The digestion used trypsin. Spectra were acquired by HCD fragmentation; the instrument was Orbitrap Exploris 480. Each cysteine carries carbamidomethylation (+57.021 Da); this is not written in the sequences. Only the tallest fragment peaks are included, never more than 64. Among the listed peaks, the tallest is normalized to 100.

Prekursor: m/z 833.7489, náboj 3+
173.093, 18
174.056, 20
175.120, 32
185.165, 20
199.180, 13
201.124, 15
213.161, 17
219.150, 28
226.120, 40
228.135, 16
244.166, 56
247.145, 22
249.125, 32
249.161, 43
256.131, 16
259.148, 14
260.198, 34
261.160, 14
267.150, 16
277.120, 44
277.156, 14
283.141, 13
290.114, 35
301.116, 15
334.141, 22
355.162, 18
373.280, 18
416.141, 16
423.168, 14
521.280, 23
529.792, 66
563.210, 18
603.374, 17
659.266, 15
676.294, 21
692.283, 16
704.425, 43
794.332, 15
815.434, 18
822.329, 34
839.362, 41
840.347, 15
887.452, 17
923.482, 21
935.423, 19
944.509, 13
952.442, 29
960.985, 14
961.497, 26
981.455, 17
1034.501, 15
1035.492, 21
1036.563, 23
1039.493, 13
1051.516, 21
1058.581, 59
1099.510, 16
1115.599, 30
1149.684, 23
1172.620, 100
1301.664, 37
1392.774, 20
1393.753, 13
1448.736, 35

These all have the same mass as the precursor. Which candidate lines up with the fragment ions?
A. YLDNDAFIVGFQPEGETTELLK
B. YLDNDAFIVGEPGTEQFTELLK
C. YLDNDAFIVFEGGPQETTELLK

C fits best. b and y ions matched: 10 for A, 9 for B and 14 for C.

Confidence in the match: high
Fragment assignments:
y2 260.20
y3 373.28
y5 603.37
y6 704.43
y9 1058.58
y9++ 529.79
y10 1115.60
y11 1172.62
y12 1301.66
y13 1448.74
b2 277.16
b7 839.36
b8 952.44
b9 1051.52
y9-NH3++ 521.28
b2-H2O 259.15
b7-NH3 822.33
b8-NH3 935.42
a2 249.16
internal-IV-CO 185.17
internal-IV 213.16
internal-VF-CO 219.15
internal-PQ 226.12
internal-VF 247.15
internal-FE-CO 249.13
internal-FI 261.16
internal-FE 277.12
internal-GPQ 283.14
internal-NDA 301.12
internal-DAF 334.14
internal-PQE 355.16
internal-DNDA 416.14